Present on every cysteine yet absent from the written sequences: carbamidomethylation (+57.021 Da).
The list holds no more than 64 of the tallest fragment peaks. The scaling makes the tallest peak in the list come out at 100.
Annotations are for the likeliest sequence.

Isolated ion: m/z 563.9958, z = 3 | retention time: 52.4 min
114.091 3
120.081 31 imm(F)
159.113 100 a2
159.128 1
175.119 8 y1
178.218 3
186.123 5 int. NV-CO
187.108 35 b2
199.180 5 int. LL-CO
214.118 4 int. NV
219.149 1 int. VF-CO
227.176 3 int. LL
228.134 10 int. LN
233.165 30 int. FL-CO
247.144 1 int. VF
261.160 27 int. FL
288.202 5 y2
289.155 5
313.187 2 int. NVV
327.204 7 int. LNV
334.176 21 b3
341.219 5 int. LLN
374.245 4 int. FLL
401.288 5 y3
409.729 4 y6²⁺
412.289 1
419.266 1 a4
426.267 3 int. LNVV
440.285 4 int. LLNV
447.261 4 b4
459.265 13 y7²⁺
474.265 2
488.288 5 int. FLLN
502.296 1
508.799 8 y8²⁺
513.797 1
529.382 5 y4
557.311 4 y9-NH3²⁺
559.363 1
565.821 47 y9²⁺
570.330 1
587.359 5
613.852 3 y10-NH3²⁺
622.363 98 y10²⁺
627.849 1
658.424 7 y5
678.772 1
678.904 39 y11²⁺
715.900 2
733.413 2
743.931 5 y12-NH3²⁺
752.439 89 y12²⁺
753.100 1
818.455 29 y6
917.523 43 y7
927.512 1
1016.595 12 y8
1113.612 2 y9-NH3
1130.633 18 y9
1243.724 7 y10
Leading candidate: SVFLLNVVCEKLIR (near certain)
Molecular formula: C77H132N20O20S
Mass error: +0.5 ppm
Matched intensity: 96%
Bond coverage: 12 of 13
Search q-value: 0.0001

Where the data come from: Experimental condition: run type: standard; material: synthetic tryptic peptide pool. Fragment spectra were generated by HCD and measured on Orbitrap Fusion ETD. Material: synthetic peptides.